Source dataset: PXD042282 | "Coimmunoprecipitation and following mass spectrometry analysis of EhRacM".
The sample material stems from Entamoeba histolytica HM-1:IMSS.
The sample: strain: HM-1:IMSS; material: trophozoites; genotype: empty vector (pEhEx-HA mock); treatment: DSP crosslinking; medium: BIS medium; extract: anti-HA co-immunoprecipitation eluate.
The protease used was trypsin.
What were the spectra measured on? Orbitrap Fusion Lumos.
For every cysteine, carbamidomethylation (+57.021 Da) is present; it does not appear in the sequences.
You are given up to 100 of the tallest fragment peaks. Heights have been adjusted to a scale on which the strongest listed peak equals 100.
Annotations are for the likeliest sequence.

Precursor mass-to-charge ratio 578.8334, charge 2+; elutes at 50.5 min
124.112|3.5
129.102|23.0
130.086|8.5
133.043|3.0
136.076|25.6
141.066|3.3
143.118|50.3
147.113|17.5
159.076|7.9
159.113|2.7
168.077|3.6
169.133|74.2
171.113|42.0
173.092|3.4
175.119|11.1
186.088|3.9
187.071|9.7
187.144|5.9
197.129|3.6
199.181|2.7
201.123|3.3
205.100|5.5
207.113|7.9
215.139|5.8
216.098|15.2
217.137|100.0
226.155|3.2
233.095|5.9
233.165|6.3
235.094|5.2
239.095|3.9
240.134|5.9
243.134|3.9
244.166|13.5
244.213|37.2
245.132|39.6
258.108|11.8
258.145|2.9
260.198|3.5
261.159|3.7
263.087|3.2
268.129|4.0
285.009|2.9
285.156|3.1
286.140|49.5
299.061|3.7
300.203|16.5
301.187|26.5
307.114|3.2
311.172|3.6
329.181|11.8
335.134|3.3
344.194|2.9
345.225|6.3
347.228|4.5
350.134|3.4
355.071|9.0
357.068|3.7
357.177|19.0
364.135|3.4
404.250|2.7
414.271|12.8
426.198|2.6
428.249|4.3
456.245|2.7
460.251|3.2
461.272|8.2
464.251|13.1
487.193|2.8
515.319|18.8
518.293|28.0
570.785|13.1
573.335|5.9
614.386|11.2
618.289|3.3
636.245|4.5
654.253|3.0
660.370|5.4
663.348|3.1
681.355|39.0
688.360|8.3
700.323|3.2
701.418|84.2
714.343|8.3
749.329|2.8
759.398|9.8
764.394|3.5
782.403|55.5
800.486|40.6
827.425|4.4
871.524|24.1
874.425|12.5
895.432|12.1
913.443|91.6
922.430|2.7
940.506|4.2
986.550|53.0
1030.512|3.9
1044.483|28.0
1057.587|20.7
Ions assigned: 129.102 = y1-H2O | 130.086 = y1-NH3 | 143.118 = a2 | 147.113 = y1 | 171.113 = b2 | 226.155 = y2-H2O | 244.166 = y2 | 258.108 = int. ADA | 258.145 = a3 | 268.129 = b3-H2O | 286.140 = b3 | 301.187 = y3 | 329.181 = a4 | 357.177 = b4 | 414.271 = y4 | 428.249 = a5 | 456.245 = b5 | 515.319 = y5 | 614.386 = y6 | 701.418 = y7 | 800.486 = y8 | 871.524 = y9 | 986.550 = y10 | 1057.587 = y11
Top hit: VADAVSVTLGPK
Probability correct: 0.99
Modified residues: none; Share of listed intensity explained: 39%; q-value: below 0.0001; From protein: Chaperonin 1 60 kDa (EHI_178570, A0A8U0WP12); Residues: 30-41; Species: Entamoeba histolytica; Precursor neutral mass: 1155.652 Da; Order not fixed by the main ion series: none
Looks chimeric with: IMMTYGGGSIK (2+, m/z 579.29): 245.132 = b2 | 260.198 = y2 | 347.228 = y3 | 404.250 = y4 | 461.272 = y5 | 518.293 = y6 | 681.355 = y7 | 782.403 = y8 | 913.443 = y9 | 1044.483 = y10